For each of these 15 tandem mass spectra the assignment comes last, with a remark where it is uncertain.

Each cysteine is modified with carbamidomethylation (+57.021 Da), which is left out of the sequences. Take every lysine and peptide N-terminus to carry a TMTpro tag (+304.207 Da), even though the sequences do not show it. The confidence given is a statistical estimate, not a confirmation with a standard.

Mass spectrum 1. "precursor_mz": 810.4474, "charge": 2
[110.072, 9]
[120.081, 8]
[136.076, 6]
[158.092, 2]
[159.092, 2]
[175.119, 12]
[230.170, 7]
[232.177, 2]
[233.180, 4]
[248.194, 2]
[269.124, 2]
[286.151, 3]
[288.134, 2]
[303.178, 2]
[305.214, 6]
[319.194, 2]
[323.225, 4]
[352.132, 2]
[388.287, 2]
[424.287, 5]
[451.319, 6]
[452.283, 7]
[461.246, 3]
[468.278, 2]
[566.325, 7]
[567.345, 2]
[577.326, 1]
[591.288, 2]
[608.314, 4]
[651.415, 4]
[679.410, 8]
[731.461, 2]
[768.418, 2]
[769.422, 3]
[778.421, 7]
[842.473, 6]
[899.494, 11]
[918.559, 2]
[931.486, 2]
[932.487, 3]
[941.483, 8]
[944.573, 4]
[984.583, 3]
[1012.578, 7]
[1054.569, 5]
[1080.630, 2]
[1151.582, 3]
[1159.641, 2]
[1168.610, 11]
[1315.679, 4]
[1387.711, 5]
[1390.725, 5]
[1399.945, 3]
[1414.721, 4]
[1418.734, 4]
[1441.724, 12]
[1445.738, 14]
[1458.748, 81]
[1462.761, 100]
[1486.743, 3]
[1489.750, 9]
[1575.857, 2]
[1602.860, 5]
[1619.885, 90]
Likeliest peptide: FNLYGIFGTQR
Chance of being right: 99%
Calculated monoisotopic mass: 1618.8792 Da | Residues whose order the peaks leave open: G8-T9
Fragment matches: precursor+ (1619.885) | y1+ (175.119) | b5+ (899.494) | y10+ (1168.610) | imm. F (120.081) | y8+ (941.483) | b3+ (679.410) | b1+ (452.283) | b6+ (1012.578) | b2+ (566.325) | y7+ (778.421) | imm. Y (136.076) | intact tag (305.214) | b4+ (842.473) | a1+ (424.287) | y9+ (1054.569) | y5+ (608.314) | a3+ (651.415) | y4+ (461.246) | a6+ (984.583) | y2-NH3+ (286.151) | y10-NH3+ (1151.582) | y5-NH3+ (591.288) | y1-NH3+ (158.092) | y2+ (303.178) | b7+ (1159.641)

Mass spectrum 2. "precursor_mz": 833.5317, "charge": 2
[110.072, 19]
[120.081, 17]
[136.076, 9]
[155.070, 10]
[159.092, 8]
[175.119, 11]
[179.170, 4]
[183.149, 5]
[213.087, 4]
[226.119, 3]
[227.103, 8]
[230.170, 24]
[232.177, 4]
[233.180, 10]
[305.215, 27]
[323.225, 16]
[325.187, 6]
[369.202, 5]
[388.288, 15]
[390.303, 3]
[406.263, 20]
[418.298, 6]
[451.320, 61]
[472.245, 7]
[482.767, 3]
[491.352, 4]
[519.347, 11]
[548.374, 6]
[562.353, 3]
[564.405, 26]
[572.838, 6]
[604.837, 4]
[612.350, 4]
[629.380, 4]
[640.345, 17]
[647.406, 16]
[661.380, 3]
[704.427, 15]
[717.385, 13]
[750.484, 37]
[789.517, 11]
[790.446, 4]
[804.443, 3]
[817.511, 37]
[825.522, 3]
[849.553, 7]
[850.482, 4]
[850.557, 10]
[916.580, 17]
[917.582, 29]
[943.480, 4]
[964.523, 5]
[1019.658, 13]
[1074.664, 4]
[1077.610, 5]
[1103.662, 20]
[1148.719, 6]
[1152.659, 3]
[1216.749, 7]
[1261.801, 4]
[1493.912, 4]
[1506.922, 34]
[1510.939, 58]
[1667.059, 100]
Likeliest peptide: TLQGLVWLK
Chance of being right: 99%
Calculated monoisotopic mass: 1665.0475 Da | Residues whose order the peaks leave open: none
Fragment matches: y1+ (451.320) | b5+ (817.511) | y3+ (750.484) | intact tag (305.215) | y2+ (564.405) | b1+ (406.263) | b6+ (916.580) | b3+ (647.406) | b4+ (704.427) | y6+ (1019.658) | a5+ (789.517) | b2+ (519.347) | imm. W (159.092) | y4+ (849.553) | a2+ (491.352)

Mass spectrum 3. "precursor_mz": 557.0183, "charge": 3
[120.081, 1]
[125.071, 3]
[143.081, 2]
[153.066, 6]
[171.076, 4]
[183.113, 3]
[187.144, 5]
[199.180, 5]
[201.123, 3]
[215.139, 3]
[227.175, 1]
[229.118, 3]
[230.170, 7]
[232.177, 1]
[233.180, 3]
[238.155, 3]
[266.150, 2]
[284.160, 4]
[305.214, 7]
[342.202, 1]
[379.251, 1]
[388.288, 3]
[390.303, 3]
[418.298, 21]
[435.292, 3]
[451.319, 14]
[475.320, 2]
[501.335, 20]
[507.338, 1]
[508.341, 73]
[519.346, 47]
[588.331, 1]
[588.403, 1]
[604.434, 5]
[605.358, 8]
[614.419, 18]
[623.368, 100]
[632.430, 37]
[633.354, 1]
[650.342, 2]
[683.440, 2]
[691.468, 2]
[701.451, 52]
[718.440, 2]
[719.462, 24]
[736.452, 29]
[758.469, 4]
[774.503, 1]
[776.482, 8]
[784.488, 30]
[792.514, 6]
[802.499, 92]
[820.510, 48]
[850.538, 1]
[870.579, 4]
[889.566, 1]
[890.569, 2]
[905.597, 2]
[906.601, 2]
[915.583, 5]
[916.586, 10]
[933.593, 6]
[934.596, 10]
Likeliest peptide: LTLSTLIDGK
Chance of being right: 99%
Calculated monoisotopic mass: 1668.0319 Da | Residues whose order the peaks leave open: none
Fragment matches: y3+ (623.368) | b5-H2O+ (802.499) | y2+ (508.341) | b4-H2O+ (701.451) | b5+ (820.510) | b2+ (519.346) | b3+ (632.430) | y4+ (736.452) | b4+ (719.462) | b1+ (418.298) | b2-H2O+ (501.335) | b3-H2O+ (614.419) | y1+ (451.319) | y3-H2O+ (605.358) | intact tag (305.214) | b6+ (933.593) | a5+ (792.514) | b6-H2O+ (915.583) | internal-TL-CO (187.144) | internal-LI-CO (199.180) | a3+ (604.434) | a1+ (390.303) | internal-ID (229.118) | internal-LS (201.123) | internal-LS-H2O (183.113) | internal-TL (215.139) | y4-H2O+ (718.440) | a6+ (905.597) | a4+ (691.468) | internal-LID (342.202) | internal-LI (227.175)

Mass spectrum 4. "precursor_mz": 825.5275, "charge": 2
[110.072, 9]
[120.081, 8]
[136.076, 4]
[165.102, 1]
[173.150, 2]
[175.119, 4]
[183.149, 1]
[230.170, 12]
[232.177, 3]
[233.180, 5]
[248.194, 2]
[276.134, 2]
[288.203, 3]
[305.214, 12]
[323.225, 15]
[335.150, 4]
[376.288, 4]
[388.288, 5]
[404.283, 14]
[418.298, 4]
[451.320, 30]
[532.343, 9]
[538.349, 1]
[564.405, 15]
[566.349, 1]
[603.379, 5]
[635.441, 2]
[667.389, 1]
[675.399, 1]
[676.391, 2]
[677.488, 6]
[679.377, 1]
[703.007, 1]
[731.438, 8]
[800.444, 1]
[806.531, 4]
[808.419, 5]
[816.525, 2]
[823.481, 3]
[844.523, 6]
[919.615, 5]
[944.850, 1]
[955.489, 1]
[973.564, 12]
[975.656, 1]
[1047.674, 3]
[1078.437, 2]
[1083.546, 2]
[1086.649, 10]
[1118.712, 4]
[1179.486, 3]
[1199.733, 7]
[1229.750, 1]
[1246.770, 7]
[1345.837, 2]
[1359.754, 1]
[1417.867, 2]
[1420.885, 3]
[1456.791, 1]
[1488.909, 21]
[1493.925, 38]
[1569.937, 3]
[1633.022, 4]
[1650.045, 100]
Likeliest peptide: VQAQLEILK
Chance of being right: 99%
Calculated monoisotopic mass: 1649.0373 Da | Residues whose order the peaks leave open: none
Fragment matches: precursor+ (1650.045) | y1+ (451.320) | y2+ (564.405) | b1+ (404.283) | intact tag (305.214) | b6+ (973.564) | b7+ (1086.649) | b2+ (532.343) | b4+ (731.438) | b8+ (1199.733) | y8+ (1246.770) | b5+ (844.523) | y3+ (677.488) | b3+ (603.379) | y5+ (919.615) | y4+ (806.531) | y7+ (1118.712) | a1+ (376.288) | y6+ (1047.674) | precursor-H2O++ (816.525) | y8-NH3+ (1229.750)

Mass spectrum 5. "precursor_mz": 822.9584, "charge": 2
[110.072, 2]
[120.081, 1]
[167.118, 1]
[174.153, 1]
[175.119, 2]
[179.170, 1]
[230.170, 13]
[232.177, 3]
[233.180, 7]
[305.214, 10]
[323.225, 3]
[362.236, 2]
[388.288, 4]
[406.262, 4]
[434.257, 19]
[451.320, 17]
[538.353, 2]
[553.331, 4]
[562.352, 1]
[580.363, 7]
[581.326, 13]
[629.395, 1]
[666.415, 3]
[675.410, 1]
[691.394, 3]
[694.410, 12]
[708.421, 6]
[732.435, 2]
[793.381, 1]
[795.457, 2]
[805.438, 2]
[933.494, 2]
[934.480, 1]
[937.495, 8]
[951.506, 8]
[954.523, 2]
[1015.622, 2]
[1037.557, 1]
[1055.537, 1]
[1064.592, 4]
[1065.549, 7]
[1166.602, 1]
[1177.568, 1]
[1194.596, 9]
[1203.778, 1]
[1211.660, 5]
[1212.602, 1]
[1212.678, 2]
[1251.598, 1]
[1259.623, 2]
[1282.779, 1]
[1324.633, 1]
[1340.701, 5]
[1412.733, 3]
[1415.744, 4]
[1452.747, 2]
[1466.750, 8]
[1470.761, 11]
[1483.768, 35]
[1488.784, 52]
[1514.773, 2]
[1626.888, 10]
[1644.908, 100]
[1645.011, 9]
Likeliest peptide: EFLENQEK
Chance of being right: 99%
Calculated monoisotopic mass: 1643.9016 Da | Residues whose order the peaks leave open: E4-N5
Fragment matches: precursor+ (1644.908) | b1+ (434.257) | y1+ (451.320) | b2+ (581.326) | b3+ (694.410) | intact tag (305.214) | b7+ (1194.596) | b5+ (937.495) | y5+ (951.506) | y2+ (580.363) | b6+ (1065.549) | y3+ (708.421) | y7+ (1211.660) | y6+ (1064.592) | a1+ (406.262) | a2+ (553.331) | a3+ (666.415) | y3-NH3+ (691.394) | b4-H2O+ (805.438) | y5-H2O+ (933.494) | a7+ (1166.602) | b7-NH3+ (1177.568) | imm. F (120.081) | y2-H2O+ (562.352) | a6+ (1037.557) | y5-NH3+ (934.480)

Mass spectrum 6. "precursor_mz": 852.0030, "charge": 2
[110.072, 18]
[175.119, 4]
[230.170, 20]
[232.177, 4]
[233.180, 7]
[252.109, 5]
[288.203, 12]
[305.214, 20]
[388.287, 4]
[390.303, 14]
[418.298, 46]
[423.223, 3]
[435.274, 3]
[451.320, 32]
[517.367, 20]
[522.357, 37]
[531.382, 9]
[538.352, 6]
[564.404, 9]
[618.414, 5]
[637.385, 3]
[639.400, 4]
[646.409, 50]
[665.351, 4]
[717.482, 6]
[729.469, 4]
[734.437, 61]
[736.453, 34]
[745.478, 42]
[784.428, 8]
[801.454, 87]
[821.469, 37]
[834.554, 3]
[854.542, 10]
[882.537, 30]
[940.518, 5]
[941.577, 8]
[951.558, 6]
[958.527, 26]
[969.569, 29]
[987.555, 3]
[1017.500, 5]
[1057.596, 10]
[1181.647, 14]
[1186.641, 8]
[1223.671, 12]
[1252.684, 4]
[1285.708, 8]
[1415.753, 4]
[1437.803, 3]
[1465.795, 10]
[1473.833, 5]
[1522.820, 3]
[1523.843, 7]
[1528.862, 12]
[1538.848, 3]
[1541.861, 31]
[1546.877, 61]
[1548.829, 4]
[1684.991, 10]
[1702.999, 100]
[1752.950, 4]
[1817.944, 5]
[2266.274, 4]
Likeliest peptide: LVEVHSPDAK
Chance of being right: 99%
Calculated monoisotopic mass: 1701.9911 Da | Residues whose order the peaks leave open: none
Fragment matches: precursor+ (1702.999) | y4+ (734.437) | b3+ (646.409) | b1+ (418.298) | b4+ (745.478) | y5+ (821.469) | y2+ (522.357) | y1+ (451.320) | b5+ (882.537) | b6+ (969.569) | y6+ (958.527) | b2+ (517.367) | intact tag (305.214) | imm. H (110.072) | a1+ (390.303) | b8+ (1181.647) | y7+ (1057.596) | a5+ (854.542) | y9+ (1285.708) | y8+ (1186.641) | a6+ (941.577) | b6-H2O+ (951.558) | a4+ (717.482) | a3+ (618.414) | y6-H2O+ (940.518) | b9+ (1252.684) | y3+ (637.385)

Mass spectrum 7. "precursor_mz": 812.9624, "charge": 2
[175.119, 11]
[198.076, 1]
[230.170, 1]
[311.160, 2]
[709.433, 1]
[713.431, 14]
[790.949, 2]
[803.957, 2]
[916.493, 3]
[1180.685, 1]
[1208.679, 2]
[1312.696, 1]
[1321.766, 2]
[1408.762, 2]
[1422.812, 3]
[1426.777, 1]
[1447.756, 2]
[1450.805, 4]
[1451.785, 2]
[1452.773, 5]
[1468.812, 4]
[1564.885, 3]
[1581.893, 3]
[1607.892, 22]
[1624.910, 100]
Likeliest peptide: TFRPSAMLIER
Chance of being right: 70%
Other candidates: TFRPAAM[+15.9949]LLER 20%
Fragment matches under the best match: precursor+ (1624.910) | y1+ (175.119) | b10+ (1450.805) | y8+ (916.493) | a10+ (1422.812) | b8+ (1208.679) | precursor-H2O++ (803.957) | b9+ (1321.766) | b3+ (709.433) | a8+ (1180.685)

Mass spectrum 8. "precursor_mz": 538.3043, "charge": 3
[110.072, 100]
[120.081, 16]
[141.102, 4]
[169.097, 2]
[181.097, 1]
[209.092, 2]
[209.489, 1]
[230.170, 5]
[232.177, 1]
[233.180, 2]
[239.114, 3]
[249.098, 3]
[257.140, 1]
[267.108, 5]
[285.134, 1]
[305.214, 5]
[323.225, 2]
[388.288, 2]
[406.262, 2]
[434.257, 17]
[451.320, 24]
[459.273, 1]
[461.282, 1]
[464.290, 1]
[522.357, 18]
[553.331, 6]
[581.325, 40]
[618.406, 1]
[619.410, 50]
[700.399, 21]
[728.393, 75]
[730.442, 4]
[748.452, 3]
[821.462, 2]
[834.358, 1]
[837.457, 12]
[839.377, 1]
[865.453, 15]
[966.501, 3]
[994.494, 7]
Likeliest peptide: EFFHEPAK
Chance of being right: 99%
Calculated monoisotopic mass: 1611.8906 Da | Residues whose order the peaks leave open: none
Fragment matches: imm. H (110.072) | b3+ (728.393) | y3+ (619.410) | b2+ (581.325) | y1+ (451.320) | a3+ (700.399) | y2+ (522.357) | b1+ (434.257) | imm. F (120.081) | b4+ (865.453) | a4+ (837.457) | b5+ (994.494) | a2+ (553.331) | intact tag (305.214) | internal-HE (267.108) | y4-H2O+ (730.442) | internal-PA-CO (141.102) | internal-HE-H2O (249.098) | a5+ (966.501) | y4+ (748.452) | internal-HE-CO (239.114) | internal-PA (169.097) | a1+ (406.262) | internal-FH-CO (257.140) | internal-FH (285.134)

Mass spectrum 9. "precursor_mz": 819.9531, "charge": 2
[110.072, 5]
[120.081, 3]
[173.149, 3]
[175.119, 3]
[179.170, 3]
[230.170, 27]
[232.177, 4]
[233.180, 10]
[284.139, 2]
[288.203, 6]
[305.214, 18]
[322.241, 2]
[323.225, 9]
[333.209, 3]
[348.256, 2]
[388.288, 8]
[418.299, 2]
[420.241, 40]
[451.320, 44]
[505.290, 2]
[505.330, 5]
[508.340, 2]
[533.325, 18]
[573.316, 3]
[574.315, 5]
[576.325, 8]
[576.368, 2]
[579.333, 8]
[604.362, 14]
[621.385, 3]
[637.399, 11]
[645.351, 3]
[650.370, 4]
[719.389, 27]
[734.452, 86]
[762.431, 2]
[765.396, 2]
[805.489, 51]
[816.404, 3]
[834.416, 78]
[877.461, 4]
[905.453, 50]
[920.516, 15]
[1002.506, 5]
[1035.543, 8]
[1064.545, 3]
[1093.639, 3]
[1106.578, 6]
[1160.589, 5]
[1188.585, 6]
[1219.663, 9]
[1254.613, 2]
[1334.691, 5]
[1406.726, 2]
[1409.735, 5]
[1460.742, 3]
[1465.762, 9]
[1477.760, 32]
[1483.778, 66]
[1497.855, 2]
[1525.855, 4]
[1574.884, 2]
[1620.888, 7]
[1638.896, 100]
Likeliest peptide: DLADDAPWK
Chance of being right: 99%
Calculated monoisotopic mass: 1637.8910 Da | Residues whose order the peaks leave open: none
Fragment matches: precursor+ (1638.896) | y3+ (734.452) | b5+ (834.416) | y4+ (805.489) | b6+ (905.453) | y1+ (451.320) | b1+ (420.241) | b4+ (719.389) | b2+ (533.325) | intact tag (305.214) | y5+ (920.516) | b3+ (604.362) | y2+ (637.399) | y8+ (1219.663) | y6+ (1035.543) | y7+ (1106.578) | b8+ (1188.585) | b7+ (1002.506) | a2+ (505.330) | a8+ (1160.589) | a6+ (877.461) | b5-H2O+ (816.404) | a3+ (576.368) | internal-PW (284.139)

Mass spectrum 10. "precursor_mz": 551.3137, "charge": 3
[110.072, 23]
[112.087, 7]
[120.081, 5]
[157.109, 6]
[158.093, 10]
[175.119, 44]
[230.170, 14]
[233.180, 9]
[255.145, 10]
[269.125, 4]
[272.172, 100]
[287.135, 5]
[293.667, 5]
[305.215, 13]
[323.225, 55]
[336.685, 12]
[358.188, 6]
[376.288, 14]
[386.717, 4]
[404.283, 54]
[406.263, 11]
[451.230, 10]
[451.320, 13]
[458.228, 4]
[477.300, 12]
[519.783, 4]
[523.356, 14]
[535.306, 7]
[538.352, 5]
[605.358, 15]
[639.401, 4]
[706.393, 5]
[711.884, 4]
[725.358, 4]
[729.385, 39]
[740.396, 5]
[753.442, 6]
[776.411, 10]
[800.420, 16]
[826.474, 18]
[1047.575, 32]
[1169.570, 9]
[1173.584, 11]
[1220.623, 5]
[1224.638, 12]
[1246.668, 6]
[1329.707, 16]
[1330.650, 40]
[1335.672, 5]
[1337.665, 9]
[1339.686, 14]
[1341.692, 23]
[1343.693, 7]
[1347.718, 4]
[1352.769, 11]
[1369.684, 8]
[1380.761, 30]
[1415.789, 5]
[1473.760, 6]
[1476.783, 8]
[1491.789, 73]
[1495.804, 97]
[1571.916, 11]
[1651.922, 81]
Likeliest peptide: TEHGAVNTSK
Chance of being right: 90%
Calculated monoisotopic mass: 1650.9186 Da | Residues whose order the peaks leave open: none
Fragment matches: precursor+ (1651.922) | b4+ (729.385) | imm. H (110.072) | b5+ (800.420) | y1+ (451.320) | intact tag (305.215) | b3++ (336.685) | b1+ (406.263) | b2+ (535.306) | y9+ (1246.668) | y4+ (753.442) | y2+ (538.352) | y3+ (639.401)

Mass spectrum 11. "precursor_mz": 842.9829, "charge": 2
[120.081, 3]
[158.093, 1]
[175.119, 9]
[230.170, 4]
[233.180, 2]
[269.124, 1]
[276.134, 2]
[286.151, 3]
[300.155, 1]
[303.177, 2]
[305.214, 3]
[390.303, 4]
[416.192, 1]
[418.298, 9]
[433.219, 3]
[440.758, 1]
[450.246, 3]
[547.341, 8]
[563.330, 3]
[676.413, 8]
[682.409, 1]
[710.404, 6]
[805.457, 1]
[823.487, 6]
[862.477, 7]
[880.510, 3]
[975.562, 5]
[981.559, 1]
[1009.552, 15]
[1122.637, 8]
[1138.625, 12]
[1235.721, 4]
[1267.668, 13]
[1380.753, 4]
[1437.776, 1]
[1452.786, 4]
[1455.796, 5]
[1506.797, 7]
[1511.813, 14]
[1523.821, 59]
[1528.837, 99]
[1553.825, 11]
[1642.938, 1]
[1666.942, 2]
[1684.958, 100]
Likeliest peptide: LEYLGEIIFQR
Chance of being right: 99%
Calculated monoisotopic mass: 1683.9520 Da | Residues whose order the peaks leave open: none
Fragment matches: precursor+ (1684.958) | b6+ (1009.552) | y10+ (1267.668) | y9+ (1138.625) | y1+ (175.119) | b1+ (418.298) | b7+ (1122.637) | b2+ (547.341) | y5+ (676.413) | y7+ (862.477) | b3+ (710.404) | b4+ (823.487) | y8+ (975.562) | b8+ (1235.721) | a1+ (390.303) | intact tag (305.214) | imm. F (120.081) | b5+ (880.510) | y2-NH3+ (286.151) | y3+ (450.246) | y3-NH3+ (433.219) | y4+ (563.330) | y2+ (303.177) | a3+ (682.409) | a6+ (981.559) | internal-LGE (300.155) | y6+ (805.457) | y1-NH3+ (158.093)

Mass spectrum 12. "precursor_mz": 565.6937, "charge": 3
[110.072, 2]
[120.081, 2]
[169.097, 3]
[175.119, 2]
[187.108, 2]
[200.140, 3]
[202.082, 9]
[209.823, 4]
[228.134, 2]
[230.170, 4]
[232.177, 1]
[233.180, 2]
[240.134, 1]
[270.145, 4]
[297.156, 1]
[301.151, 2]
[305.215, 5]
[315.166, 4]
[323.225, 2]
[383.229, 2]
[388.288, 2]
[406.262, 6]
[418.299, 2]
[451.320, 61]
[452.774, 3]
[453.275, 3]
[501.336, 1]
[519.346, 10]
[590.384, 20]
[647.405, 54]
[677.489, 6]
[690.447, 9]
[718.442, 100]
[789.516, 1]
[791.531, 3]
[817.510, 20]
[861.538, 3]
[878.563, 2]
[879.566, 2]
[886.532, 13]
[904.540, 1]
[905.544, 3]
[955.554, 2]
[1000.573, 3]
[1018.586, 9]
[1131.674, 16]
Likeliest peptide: TLAGAVSNLLK
Chance of being right: 99%
Calculated monoisotopic mass: 1694.0588 Da | Residues whose order the peaks leave open: none
Fragment matches: b5+ (718.442) | y1+ (451.320) | b4+ (647.405) | b6+ (817.510) | b3+ (590.384) | b9+ (1131.674) | b7-H2O+ (886.532) | b2+ (519.346) | internal-SN (202.082) | b8+ (1018.586) | a5+ (690.447) | y3+ (677.489) | b1+ (406.262) | intact tag (305.215) | internal-SNL (315.166) | y4+ (791.531) | internal-NL-CO (200.140) | b8-H2O+ (1000.573) | y5-NH3+ (861.538) | internal-VS-H2O (169.097) | internal-NL (228.134) | internal-VS (187.108) | y5+ (878.563) | internal-VSN (301.151) | b7+ (904.540) | b2-H2O+ (501.336) | internal-SNL-H2O (297.156) | a6+ (789.516)

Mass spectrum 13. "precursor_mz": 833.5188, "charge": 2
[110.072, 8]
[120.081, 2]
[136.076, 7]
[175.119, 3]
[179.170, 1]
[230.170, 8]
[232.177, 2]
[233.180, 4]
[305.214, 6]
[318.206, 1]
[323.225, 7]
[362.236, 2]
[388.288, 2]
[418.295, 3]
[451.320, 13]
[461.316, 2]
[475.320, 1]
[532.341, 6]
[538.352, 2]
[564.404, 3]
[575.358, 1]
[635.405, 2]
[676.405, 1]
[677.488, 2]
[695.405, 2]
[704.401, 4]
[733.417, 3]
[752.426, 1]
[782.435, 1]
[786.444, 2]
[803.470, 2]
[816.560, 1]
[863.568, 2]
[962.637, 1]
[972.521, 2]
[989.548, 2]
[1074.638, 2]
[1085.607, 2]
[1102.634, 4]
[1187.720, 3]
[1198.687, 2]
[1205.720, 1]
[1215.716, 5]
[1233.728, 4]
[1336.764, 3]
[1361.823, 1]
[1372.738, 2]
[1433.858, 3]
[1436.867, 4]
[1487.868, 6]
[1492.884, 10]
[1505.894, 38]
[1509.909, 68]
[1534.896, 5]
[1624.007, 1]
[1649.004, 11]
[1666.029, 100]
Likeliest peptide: RNEVWLLK
Chance of being right: 90%
Calculated monoisotopic mass: 1665.0223 Da | Residues whose order the peaks leave open: none
Fragment matches: precursor+ (1666.029) | y1+ (451.320) | intact tag (305.214) | b7+ (1215.716) | b3+ (704.401) | b6+ (1102.634) | y2+ (564.404) | y7-H2O+ (1187.720) | b6-NH3+ (1085.607) | b5+ (989.548) | y3+ (677.488) | y4+ (863.568) | b1+ (461.316) | b4-NH3+ (786.444) | b4+ (803.470) | a6+ (1074.638) | b7-NH3+ (1198.687) | b5-NH3+ (972.521) | y5+ (962.637) | y7+ (1205.720) | b2+ (575.358) | a3+ (676.405)

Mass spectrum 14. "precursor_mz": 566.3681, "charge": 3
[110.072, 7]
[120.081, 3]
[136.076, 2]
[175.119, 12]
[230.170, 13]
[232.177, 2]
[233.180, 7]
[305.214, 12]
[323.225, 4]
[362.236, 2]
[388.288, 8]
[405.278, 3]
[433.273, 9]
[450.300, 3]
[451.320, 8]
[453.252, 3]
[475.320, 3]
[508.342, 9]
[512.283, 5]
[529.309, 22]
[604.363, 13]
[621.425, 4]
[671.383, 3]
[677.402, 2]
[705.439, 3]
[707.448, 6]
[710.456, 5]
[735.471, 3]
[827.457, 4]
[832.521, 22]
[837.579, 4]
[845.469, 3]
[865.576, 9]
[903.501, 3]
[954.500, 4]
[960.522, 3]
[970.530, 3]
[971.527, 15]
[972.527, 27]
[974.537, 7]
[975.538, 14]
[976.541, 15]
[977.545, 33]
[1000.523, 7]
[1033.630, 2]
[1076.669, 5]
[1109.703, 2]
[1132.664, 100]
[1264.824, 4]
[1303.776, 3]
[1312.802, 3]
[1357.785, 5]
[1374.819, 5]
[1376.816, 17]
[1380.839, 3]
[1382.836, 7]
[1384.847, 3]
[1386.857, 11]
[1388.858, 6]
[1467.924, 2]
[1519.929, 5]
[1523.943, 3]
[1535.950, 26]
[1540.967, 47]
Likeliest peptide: QKPNLGK
Chance of being right: 90%
Calculated monoisotopic mass: 1696.0817 Da | Residues whose order the peaks leave open: none
Fragment matches: y5+ (832.521) | intact tag (305.214) | b2+ (865.576) | y2+ (508.342) | b1+ (433.273) | y1+ (451.320) | b4+ (1076.669) | a2+ (837.579) | y3+ (621.425) | y6+ (1264.824) | a1+ (405.278) | y4+ (735.471)

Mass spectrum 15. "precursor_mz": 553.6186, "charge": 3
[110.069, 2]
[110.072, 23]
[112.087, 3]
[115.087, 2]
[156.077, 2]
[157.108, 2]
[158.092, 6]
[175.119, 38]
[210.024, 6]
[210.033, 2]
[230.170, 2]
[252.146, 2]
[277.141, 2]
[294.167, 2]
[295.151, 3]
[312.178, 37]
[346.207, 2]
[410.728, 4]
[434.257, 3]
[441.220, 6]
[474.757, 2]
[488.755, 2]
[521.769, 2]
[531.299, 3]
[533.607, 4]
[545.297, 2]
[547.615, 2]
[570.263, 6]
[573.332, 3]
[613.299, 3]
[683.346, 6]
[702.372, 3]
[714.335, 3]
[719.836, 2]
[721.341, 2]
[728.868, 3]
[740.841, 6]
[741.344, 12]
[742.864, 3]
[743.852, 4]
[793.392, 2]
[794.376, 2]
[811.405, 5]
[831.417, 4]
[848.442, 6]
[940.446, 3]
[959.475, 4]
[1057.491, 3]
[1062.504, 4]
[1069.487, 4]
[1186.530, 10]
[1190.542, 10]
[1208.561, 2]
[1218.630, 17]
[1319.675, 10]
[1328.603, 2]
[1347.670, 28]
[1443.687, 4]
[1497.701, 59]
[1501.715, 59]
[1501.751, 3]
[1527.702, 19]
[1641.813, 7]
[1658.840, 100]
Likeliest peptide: EREEQIEEHR
Chance of being right: 99%
Calculated monoisotopic mass: 1657.8345 Da | Residues whose order the peaks leave open: none
Fragment matches: precursor+ (1658.840) | y1+ (175.119) | y2+ (312.178) | b8+ (1347.670) | imm. H (110.072) | b7+ (1218.630) | a8+ (1319.675) | b4+ (848.442) | y3+ (441.220) | y5+ (683.346) | y1-NH3+ (158.092) | y4+ (570.263) | y6+ (811.405) | y8+ (1069.487) | b4-NH3+ (831.417) | b5-NH3+ (959.475) | y7+ (940.446) | b1+ (434.257) | b3-NH3+ (702.372) | y2-NH3+ (295.151) | b9++ (742.864) | imm. R-NH3 (112.087) | b2-NH3+ (573.332) | y9++ (613.299) | y2-H2O+ (294.167) | b5++ (488.755) | precursor-H2O+++ (547.615) | y1-H2O+ (157.108) | y6-NH3+ (794.376) | b6++ (545.297) | y9-NH3+ (1208.561) | y6-H2O+ (793.392)

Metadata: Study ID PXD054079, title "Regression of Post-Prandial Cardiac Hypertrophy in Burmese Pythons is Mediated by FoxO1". Derived from Python bivittatus. Protease: trypsin. Mass spectrometer: Q Exactive HF-X. Fragments with a clear isotope pattern were recalculated as singly charged ions.